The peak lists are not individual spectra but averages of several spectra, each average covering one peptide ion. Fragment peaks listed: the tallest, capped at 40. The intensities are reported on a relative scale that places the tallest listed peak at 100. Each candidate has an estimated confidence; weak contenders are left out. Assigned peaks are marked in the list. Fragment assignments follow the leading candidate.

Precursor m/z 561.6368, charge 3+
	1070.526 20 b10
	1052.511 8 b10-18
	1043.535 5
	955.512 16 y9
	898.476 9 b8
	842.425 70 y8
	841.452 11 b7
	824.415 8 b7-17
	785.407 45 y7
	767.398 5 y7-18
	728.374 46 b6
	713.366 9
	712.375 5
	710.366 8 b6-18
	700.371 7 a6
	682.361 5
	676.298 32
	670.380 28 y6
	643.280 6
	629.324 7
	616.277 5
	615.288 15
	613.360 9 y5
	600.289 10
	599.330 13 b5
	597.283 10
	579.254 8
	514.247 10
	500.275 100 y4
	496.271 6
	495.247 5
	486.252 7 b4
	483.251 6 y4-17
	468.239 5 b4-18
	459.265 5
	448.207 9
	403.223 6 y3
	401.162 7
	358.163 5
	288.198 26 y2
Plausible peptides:
1. IKDEIELGN(+0.98)GLPDIR (confidence 99%)
Mods: deamidation on N9; Chemical formula: C73H123N19O26; Monoisotopic mass: 1681.8887 Da; Residues whose order the peaks leave open: I1-E4, I14-R15

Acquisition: The sample was taken from Zea mays. Which fragmentation method? CID.